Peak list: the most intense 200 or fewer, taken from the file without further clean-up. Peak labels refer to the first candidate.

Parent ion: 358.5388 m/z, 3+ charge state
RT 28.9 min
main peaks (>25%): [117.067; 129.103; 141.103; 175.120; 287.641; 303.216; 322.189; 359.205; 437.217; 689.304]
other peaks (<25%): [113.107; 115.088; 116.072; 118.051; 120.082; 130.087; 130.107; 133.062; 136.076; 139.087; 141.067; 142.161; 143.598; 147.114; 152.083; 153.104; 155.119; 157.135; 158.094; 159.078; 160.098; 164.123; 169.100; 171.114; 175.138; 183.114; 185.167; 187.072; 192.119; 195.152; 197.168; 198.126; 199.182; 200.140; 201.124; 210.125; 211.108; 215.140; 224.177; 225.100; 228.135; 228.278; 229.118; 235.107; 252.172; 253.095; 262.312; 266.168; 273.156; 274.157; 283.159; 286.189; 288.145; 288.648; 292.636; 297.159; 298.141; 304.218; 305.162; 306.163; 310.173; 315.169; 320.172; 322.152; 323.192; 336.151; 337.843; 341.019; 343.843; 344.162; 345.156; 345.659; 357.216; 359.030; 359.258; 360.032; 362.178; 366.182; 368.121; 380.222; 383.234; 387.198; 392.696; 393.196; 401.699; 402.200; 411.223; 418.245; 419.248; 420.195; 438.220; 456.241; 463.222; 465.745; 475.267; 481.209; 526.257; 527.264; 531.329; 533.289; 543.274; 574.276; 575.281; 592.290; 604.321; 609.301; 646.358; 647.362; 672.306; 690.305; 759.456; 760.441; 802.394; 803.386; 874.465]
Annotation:
mz,ion
175.12,y_1
303.22,y_2
418.25,y_3
531.33,y_4
266.17,y_4++
646.36,y_5
380.22,y_6++
874.47,y_7
200.14,b_2
315.17,b_3
543.27,b_5
158.09,y_1-NH3
286.19,y_2-NH3
143.60,y_2-NH3++
183.11,b_2-NH3
297.16,b_3-H2O
298.14,b_3-NH3
411.22,b_4-NH3
526.26,b_5-NH3
320.17,b_6-NH3++
357.22,internal LDK
304.22,y_2 M+1
419.25,y_3 M+1
527.26,b_5-NH3 M+1
647.36,y_5 M+1
Suggested sequence: KADIDLDKR
Confidence: 99%
Runners-up: none
Formula: C45H80N14O16
Monoisotopic mass: 1072.5877 Da
Error: +6.4 ppm
Cleavages seen: 7 of 8
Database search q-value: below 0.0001
Stretches of unproven order: K1-A2

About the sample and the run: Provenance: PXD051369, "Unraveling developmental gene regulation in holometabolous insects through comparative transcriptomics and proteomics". Sample from Bombyx mori. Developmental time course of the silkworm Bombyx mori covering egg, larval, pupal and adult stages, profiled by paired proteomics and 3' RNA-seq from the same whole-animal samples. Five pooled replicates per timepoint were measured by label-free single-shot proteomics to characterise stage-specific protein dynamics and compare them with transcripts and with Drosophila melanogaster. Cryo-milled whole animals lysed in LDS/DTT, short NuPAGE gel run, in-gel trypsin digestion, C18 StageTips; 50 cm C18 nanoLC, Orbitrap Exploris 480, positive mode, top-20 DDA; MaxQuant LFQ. Sample details: material: whole animal; time: egg, freshly laid (white); stage: egg. Proteins were proteolysed with trypsin. Data were collected with HCD fragmentation on Orbitrap Exploris 480.